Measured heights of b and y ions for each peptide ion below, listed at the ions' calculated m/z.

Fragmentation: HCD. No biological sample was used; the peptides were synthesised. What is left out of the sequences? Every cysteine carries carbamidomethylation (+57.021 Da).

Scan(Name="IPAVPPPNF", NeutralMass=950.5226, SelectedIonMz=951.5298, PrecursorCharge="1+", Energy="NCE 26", mz_values=np.array([377.1819,381.2496,474.2347,478.3024,571.2875,670.3559]), intensity_values=np.array([30,20,90,20,999,10]), annotation=["y3","b4","y4","b5","y5","y6"])

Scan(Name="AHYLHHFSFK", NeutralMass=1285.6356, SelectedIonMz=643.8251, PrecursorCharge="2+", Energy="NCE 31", mz_values=np.array([147.1128,209.1033,294.1812,372.1666,380.1879,381.2133,401.7034,453.7221,458.2454,485.2507,497.2381,528.2817,539.7771,570.7723,608.3065,622.3096,665.3406,759.3685,802.3995,906.4370,915.4835,993.4689,1078.5469,1140.5374]), intensity_values=np.array([150,999,120,490,50,170,30,40,10,90,70,180,70,30,260,130,280,110,260,70,270,20,529,20]), annotation=["y1","b2","y2","b3","b6²⁺","y3","y6²⁺","b7²⁺","y7²⁺","b4","b8²⁺","y4","y8²⁺","b9²⁺","y9²⁺","b5","y5","b6","y6","b7","y7","b8","y8","b9"])

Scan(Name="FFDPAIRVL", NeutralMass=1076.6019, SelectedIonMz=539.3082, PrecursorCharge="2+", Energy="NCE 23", mz_values=np.array([132.1019,231.1703,295.1441,334.7263,387.2714,392.2398,410.1711,465.7740,473.7609,500.3555,571.3926,578.2609,668.4454,691.3450,783.4723,847.4461,930.5407,946.5145]), intensity_values=np.array([30,10,370,210,80,210,509,20,20,30,50,20,999,40,849,20,70,20]), annotation=["y1","y2","b2","y6²⁺","y3","y7²⁺","b3","y8²⁺","b8²⁺","y4","y5","b5","y6","b6","y7","b7","y8","b8"])